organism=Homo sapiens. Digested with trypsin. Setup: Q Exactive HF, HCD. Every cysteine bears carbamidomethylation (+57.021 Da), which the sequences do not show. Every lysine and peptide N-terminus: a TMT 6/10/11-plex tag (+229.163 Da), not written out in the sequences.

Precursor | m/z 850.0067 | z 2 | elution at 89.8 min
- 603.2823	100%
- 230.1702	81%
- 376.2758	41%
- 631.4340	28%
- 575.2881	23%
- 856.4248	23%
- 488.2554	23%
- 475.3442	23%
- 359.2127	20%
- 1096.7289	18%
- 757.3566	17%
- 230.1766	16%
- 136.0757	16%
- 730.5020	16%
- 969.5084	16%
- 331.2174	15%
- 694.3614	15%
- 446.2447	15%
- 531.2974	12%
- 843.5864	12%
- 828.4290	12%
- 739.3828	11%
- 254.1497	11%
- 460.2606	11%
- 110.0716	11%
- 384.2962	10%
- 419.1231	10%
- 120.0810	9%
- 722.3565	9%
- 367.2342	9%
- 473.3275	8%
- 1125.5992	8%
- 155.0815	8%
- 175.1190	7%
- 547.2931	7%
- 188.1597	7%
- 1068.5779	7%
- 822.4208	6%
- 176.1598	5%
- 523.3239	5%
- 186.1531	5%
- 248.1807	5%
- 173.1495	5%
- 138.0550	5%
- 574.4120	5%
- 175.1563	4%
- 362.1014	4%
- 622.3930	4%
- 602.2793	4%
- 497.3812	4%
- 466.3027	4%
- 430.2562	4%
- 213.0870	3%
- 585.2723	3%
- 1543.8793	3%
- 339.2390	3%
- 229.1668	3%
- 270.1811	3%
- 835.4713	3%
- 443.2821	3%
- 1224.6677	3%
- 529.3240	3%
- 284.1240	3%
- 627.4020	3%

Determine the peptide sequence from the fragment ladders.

Neutral mass 1697.999 Da (precursor m/z 850.0067, 2+).

From the C-terminus, the y series, with water plus one proton (19.018) as its origin:
y1 376.2758: +357.2580 = K(+229.16)
y2 475.3442: +99.0684 = V
y3 574.4120: +99.0678 = V
y4 631.4340: +57.0220 = G
y5 730.5020: +99.0680 = V
y6 843.5864: +113.0844 = L/I
y(n) 1096.7289: +253.1425 = a gap (could be P + R, in either order)
The whole peptide (MH+) lies 602.28 above the last y ion, matching an open gap

b ladder as read from the N-terminus, with a proton (1.007) as the base:
b1 359.2127: +358.2054 = E with the terminal +229.16
b2 488.2554: +129.0427 = E
b3 603.2823: +115.0269 = D
b5 757.3566: +154.0743 = a gap (could be G + P, in either order)
b6 856.4248: +99.0682 = V
b7 969.5084: +113.0836 = L/I
b8 1068.5779: +99.0695 = V
b9 1125.5992: +57.0213 = G
b10 1224.6677: +99.0685 = V
Gap between the last b ion and the whole peptide (MH+, less water): 456.33 = a gap (could be K(+229.16) + V, in either order)

What the steps support is EED[154.0743]VLVGVVK; they leave the rest open. L = Leu or Ile.

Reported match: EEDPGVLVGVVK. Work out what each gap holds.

The gap of 154.0743 is PG, calculated 154.074.
The peptide's calculated mass is 1697.997 Da.

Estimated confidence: very high, 99%
Identified fragments: 155.0815 is internal PG, 213.0870 is internal DP, 230.1702 is cleaved tag, 254.1497 is internal PGV, 270.1811 is internal GVL, 331.2174 is a1, 359.2127 is b1, 367.2342 is internal PGVL, 376.2758 is y1, 460.2606 is a2, 466.3027 is internal PGVLV, 475.3442 is y2, 488.2554 is b2, 523.3239 is internal PGVLVG, 574.4120 is y3, 575.2881 is a3, 585.2723 is b3-H2O, 603.2823 is b3, 631.4340 is y4, 730.5020 is y5, 757.3566 is b5, 828.4290 is a6, 843.5864 is y6, 856.4248 is b6, 969.5084 is b7, 1068.5779 is b8, 1096.7289 is y9, 1125.5992 is b9, 1224.6677 is b10